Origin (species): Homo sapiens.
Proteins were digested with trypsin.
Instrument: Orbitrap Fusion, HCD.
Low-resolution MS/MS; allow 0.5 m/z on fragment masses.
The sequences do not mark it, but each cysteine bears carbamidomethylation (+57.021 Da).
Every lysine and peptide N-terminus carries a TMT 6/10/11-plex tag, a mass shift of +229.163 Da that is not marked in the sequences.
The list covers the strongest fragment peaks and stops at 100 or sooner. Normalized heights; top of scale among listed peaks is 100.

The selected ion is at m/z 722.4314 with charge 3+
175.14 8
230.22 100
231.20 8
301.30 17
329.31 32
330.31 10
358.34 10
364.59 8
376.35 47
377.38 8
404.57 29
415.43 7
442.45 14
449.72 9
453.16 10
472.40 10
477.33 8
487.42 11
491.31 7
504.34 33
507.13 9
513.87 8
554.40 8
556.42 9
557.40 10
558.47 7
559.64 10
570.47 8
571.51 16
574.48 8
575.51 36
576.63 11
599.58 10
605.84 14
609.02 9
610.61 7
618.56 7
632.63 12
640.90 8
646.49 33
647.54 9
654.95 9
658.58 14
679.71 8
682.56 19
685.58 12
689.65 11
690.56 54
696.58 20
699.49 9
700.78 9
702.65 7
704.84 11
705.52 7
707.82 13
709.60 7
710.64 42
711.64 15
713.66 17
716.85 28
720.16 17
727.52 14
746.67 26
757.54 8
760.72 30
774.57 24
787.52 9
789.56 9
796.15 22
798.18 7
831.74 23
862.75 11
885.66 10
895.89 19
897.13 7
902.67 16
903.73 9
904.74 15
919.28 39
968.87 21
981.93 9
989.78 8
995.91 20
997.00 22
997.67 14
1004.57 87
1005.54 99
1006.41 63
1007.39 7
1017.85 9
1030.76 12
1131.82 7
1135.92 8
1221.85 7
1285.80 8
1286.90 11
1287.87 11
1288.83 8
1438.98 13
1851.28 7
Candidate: VIERPPLTQQQAAQK (firm)
Molecular formula: C90[13C]8H167N25[15N]2O27 | Source protein: Nucleolar protein 8 (NOL8, Q76FK4) | Position in protein: 242-256 | Organism: Homo sapiens
What each peak is: 376.35 [y1]; 919.28 [y14++]; 575.51 [y3]; 646.49 [y4]; 504.34 [y2]; 329.31 [b1]; 760.72 [b11++]; 716.85 [parent-H2O+++]; 774.57 [y5]; 831.74 [b13++]; 796.15 [b12++]; 696.58 [b10++]; 895.89 [b14++]; 720.16 [y11++]; 301.30 [a1]; 902.67 [y6]; 571.51 [b3]; 727.52 [b4]; 442.45 [b2]; 1438.98 [y11]; 1030.76 [y7]; 632.63 [b9++]; 487.42 [y2-NH3]; 862.75 [y13++]; 576.63 [y3 isotope]; 559.64 [b8-H2O++]; 557.40 [y3-H2O or y8-H2O++]; 358.34 [y1-H2O]; 647.54 [y4 isotope]; 699.49 [a4]; 903.73 [y6 isotope]; 1135.92 [b8]; 757.54 [y5-NH3]; 377.38 [y1 isotope]; 364.59 [b4++]; 554.40 [b3-NH3]; 1131.82 [y8]; 709.60 [b4-H2O]; 798.18 [y12++]